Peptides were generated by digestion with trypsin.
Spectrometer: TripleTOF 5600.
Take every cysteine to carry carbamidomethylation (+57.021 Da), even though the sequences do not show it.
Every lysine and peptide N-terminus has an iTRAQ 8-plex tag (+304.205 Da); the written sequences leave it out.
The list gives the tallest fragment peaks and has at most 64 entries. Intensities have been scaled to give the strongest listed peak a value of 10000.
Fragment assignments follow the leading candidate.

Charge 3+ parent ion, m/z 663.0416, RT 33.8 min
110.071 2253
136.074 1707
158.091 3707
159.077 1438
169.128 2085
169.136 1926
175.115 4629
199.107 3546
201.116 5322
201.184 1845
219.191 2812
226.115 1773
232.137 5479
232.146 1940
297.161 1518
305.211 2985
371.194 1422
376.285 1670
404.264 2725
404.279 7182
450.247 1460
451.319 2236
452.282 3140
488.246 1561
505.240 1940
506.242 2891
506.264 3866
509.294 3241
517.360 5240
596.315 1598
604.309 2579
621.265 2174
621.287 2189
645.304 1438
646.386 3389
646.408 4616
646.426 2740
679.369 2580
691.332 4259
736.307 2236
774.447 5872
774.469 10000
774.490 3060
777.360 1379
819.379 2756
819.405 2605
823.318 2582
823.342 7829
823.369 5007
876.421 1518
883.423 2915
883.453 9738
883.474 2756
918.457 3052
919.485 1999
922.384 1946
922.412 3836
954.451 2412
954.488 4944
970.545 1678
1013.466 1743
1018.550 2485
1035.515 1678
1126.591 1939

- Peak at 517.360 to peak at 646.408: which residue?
  The two peaks differ by 129.048; this matches glutamate (E), residue mass 129.043.

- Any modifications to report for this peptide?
  Modifications to report: none.

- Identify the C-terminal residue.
  Arginine [R].

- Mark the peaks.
  158.091 [y1-NH3]; 232.137 [y2]; 305.211 [intact tag]; 371.194 [internal-LEQ]; 376.285 [a1]; 404.279 [b1]; 505.240 [y5]; 517.360 [b2]; 604.309 [y6]; 646.408 [b3]; 691.332 [y7]; 774.469 [b4]; 819.405 [y8]; 918.457 [y9]

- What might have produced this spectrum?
  VLEQPVVVQSVGTDGR
Reliability: 0.99

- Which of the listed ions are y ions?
  y2, y5, y6, y7, y8 and y9.

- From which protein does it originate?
  Large ribosomal subunit protein mL37 (MRPL37, A0ABI7YJE5), residues 335 to 350.

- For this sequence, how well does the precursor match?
  Against the calculated m/z of 663.0424, the error is -1.2 ppm.